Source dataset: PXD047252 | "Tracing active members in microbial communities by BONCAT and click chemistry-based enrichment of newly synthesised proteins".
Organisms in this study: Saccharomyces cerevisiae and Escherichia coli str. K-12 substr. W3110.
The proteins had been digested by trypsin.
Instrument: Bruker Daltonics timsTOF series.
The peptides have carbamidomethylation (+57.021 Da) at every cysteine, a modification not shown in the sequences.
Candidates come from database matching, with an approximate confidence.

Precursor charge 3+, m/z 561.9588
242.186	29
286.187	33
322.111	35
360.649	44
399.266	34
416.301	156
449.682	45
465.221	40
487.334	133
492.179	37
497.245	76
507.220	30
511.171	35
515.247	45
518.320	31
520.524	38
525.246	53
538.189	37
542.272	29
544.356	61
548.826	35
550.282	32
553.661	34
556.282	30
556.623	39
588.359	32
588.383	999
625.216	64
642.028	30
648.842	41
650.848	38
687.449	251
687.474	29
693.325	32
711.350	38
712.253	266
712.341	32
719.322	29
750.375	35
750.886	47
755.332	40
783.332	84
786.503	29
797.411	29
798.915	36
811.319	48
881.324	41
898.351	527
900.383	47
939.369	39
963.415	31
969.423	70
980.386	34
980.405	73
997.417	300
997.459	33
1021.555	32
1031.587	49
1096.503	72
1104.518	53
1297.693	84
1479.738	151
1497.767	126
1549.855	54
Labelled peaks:
ion	m/z
y3	416.301
y4	487.334
y5	588.383
y6	687.449
y11++	648.842
y13	1497.767
y14++	798.915
b5	525.246
b7	783.332
b8	898.351
b8++	449.682
b9	997.417
b10	1096.503
y2-NH3	286.187
y3-NH3	399.266
y13-H2O	1479.738
b8-NH3	881.324
b9-NH3	980.405
a5	497.245
a7	755.332
a9	969.423
precursor-NH3+++	556.282
int LK	242.186
Suggested sequence: SVSNHEEDVVTALKR (confident)
Precursor mass error: -2.5 ppm
Intensity explained: 65%
Backbone bonds with an ion: 10 of 14
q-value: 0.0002
Source protein: Nitrate/nitrite response regulator protein NarL (narL, P0AF30)
Protein positions: 87-101
Observed mass: 1682.855 Da
Cleavage: one end was not made by the enzyme
Stretches of unproven order: S3-N4, L13-R15